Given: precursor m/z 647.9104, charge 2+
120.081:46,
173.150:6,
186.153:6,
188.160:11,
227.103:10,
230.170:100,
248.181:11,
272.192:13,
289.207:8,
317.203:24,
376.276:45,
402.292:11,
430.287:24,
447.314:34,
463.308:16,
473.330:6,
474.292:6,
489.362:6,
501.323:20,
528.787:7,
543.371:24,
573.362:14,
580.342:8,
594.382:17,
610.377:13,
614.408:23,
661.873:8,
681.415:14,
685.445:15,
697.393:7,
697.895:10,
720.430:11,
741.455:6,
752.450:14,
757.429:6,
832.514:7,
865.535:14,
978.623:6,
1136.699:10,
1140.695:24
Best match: [TMT6plex]-SILAAFSK[TMT6plex]
Estimated probability: 0.99
Also possible: none close
Molecular formula: C55[13C]8H105N11[15N]2O15
Monoisotopic mass: 1293.8062 Da
Precursor error: +0.0 ppm
Matched intensity: 61%
Bonds covered: 7 of 7
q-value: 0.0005
Taxon: Homo sapiens
Specificity: one end was not made by the enzyme
Order not fixed by the main ion series: none
Peak assignments: 230.170 (cleaved tag) | 120.081 (F immonium) | 376.276 (y1) | 317.203 (b1) | 430.287 (b2) | 543.371 (b3) | 614.408 (b4) | 463.308 (y2) | 685.445 (b5) | 865.535 (y6) | 752.450 (y5) | 681.415 (y4) | 610.377 (y3) | 402.292 (a2) | 289.207 (a1) | 832.514 (b6) | 978.623 (y7)

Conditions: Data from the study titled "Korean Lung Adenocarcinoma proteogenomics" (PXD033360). The biological source of the sample is Homo sapiens. Experimental condition: material: lung tissue; clinical group: never-smoker lung adenocarcinoma without EGFR or ALK alteration; extract: tryptic peptides, high-pH reversed-phase fraction, global proteome; fraction: 11. Cleaved with trypsin. Spectra were acquired by HCD fragmentation; the instrument was Q Exactive.